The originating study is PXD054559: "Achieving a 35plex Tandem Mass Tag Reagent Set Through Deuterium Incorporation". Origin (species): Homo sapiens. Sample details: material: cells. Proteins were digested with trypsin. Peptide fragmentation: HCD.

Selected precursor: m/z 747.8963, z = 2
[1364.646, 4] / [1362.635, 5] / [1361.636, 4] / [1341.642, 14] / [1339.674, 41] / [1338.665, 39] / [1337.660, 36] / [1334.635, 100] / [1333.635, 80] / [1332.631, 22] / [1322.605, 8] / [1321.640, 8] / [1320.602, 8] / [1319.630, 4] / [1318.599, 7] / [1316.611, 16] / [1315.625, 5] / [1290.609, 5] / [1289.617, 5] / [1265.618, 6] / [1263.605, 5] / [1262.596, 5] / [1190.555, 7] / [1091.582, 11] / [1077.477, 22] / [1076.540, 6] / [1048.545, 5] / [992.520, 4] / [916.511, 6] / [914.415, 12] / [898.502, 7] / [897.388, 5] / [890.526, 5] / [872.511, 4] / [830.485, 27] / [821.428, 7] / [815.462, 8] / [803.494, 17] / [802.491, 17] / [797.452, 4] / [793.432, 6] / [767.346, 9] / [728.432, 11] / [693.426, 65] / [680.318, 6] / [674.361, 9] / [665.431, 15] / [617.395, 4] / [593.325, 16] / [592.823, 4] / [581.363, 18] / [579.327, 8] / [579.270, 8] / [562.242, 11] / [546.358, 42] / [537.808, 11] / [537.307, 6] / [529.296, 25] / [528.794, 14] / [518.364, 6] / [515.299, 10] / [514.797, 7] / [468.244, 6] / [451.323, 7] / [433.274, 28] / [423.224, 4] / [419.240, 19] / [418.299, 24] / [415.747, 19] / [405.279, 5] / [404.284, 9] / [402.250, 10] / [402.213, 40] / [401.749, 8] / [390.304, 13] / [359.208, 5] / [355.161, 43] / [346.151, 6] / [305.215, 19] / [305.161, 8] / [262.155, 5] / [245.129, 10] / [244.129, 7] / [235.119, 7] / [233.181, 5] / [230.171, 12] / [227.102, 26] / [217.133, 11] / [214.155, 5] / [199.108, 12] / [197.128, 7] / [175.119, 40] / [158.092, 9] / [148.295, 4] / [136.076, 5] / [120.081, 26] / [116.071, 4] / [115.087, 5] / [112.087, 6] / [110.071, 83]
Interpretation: (+304.21)-LYFSTC(+57.02)PFR [0.90]
Modified residues: a TMTpro tag on the N-terminus and carbamidomethylation on C6
Formula: C64[13C]7H104N14[15N]2O17S
Precursor mass error: +7.9 ppm
Bond coverage: 7 of 8
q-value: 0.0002
Taxon: Homo sapiens
Marked peaks:
112.087  R-17 immonium
120.081  F immonium
136.076  Y immonium
158.092  y1-17
175.119  y1
305.161  y2-17
305.215  intact tag
390.304  a1
402.213  y3-17
418.299  b1
419.240  y3
562.242  y4-17
579.270  y4
581.363  b2
680.318  y5
728.432  b3
767.346  y6
797.452  b4-18
815.462  b4
897.388  y7-17
898.502  b5-18
914.415  y7
916.511  b5
1048.545  a6
1076.540  b6
1077.477  y8